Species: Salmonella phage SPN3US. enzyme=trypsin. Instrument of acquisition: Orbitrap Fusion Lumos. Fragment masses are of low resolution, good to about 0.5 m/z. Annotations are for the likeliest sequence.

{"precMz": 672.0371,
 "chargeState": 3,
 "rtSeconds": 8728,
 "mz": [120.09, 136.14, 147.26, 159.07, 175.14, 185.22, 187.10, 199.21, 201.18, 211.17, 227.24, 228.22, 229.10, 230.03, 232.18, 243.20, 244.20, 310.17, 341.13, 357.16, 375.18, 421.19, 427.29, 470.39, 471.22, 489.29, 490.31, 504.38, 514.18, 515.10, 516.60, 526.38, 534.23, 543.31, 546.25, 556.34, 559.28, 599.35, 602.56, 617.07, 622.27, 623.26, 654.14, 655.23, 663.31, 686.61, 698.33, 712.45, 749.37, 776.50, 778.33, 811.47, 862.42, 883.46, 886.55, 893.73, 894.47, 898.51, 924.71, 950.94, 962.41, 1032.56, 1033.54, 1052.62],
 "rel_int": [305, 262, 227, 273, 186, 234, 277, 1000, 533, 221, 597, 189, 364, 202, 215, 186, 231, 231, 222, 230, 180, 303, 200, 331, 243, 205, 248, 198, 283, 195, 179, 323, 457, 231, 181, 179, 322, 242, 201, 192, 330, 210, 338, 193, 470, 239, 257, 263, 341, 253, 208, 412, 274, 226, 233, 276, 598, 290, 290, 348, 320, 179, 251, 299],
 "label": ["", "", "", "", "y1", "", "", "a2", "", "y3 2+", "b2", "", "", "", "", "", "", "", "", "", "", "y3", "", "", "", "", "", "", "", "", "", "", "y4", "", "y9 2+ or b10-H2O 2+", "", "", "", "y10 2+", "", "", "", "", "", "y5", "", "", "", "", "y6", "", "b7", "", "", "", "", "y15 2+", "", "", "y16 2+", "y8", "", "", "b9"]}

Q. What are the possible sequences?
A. LLALRDELQGELEIVM(+15.99)R
Chance of being right: 99%
Alternative assignments: none in contention